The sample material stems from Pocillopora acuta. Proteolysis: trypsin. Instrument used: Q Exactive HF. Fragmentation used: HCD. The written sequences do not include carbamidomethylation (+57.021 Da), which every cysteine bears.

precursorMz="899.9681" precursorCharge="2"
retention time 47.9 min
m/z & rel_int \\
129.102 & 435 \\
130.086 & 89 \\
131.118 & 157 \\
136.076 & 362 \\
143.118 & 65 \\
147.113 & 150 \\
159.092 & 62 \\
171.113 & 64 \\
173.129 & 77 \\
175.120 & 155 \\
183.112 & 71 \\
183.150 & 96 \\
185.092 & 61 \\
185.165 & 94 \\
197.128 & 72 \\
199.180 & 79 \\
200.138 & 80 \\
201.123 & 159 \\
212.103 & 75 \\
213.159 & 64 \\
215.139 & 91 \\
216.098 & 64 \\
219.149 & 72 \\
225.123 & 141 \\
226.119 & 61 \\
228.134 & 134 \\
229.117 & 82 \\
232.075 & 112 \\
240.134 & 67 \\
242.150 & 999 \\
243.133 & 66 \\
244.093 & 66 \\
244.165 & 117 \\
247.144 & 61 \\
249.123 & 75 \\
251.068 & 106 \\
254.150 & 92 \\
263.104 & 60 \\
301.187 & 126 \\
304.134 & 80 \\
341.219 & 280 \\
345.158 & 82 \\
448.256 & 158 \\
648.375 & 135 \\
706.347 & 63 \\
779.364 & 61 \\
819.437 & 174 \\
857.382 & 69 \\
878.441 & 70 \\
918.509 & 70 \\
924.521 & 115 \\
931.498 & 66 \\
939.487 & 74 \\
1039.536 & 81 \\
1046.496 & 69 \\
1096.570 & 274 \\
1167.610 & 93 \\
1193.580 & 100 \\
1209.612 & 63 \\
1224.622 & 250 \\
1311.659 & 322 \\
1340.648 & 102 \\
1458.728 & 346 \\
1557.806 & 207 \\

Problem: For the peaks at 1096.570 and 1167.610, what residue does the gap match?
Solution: The step is 71.040; alanine (A) has residue mass 71.037 and matches it.

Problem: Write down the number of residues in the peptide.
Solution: Peptide length = 17 residues.

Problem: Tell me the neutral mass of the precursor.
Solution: Multiplying (m/z − 1.00728) by 2 gives a neutral mass of 1797.922 Da.

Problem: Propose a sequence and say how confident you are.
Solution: {"IQVFSGAGDYLSLFGPK": 0.99}

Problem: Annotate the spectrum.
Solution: [(129.102, "y1-H2O"), (130.086, "y1-NH3"), (136.076, "Imm-Y"), (147.113, "y1"), (173.129, "int. LS-CO"), (183.112, "int. LS-H2O"), (200.138, "int. QV-CO"), (201.123, "int. LS"), (216.098, "int. SGA"), (219.149, "int. VF-CO"), (225.123, "b2-NH3"), (228.134, "int. QV"), (242.150, "b2"), (244.093, "int. AGD"), (244.165, "y2"), (247.144, "int. VF"), (301.187, "y3"), (341.219, "b3"), (448.256, "y4"), (648.375, "y6"), (924.521, "y8"), (1039.536, "y9"), (1096.570, "y10"), (1167.610, "y11"), (1224.622, "y12"), (1311.659, "y13"), (1458.728, "y14"), (1557.806, "y15")]

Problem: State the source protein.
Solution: SMP-30/Gluconolactonase/LRE-like region domain-containing protein (pdam_00018157, A0A3M6UZF9, Pocillopora damicornis), residues 396 to 412; number of other genes with the same peptide: 1.

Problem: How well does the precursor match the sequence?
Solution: Theory gives m/z 899.9723; the error is then -4.7 ppm.